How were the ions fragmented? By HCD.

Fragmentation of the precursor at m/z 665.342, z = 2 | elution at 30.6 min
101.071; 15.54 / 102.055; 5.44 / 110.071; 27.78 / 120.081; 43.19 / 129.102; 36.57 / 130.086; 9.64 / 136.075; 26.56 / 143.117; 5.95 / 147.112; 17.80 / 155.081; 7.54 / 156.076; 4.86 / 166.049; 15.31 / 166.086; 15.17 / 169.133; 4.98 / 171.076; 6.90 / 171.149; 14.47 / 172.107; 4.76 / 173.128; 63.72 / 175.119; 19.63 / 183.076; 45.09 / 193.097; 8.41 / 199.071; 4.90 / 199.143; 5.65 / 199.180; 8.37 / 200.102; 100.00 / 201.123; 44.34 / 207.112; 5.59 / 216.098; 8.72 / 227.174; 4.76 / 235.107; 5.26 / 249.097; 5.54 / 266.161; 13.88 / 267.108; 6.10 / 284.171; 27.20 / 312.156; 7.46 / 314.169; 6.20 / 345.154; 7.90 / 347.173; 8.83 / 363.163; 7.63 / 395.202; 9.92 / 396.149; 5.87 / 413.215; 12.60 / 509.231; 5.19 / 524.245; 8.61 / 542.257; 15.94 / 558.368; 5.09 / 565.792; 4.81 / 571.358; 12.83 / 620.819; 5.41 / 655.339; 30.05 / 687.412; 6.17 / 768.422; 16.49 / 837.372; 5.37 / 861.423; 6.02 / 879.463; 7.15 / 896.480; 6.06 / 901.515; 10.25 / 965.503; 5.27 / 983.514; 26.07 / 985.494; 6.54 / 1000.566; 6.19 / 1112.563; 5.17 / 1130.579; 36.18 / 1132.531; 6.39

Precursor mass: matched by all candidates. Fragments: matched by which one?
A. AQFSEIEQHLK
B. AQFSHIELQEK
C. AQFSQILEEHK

Option C, AQFSQILEEHK. b and y ions with a match: 7 for A, 7 for B and 12 for C.

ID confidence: confident, 99%
Explained peaks: immonium Q (101.071), immonium E (102.055), immonium H (110.071), immonium F (120.081), y1-18 (129.102), y1-17 (130.086), y1 (147.112), a2 (172.107), b2-17 (183.076), internal-IL-28 (199.180), b2 (200.102), internal-FS-28 (207.112), internal-SQ (216.098), internal-IL (227.174), internal-FS (235.107), internal-EH-18 (249.097), y2-18 (266.161), internal-EH (267.108), y2 (284.171), internal-QFS-18 (345.154), b3 (347.173), internal-QFS (363.163), y3-18 (395.202), internal-EEH (396.149), y3 (413.215), internal-LEEH (509.231), y4-18 (524.245), y4 (542.257), y9(2+) (565.792), y10-18(2+) (620.819), y5 (655.339), y6 (768.422), y7-17 (879.463), y7 (896.480), y8-18 (965.503), y8 (983.514), y9-18 (1112.563), y9 (1130.579)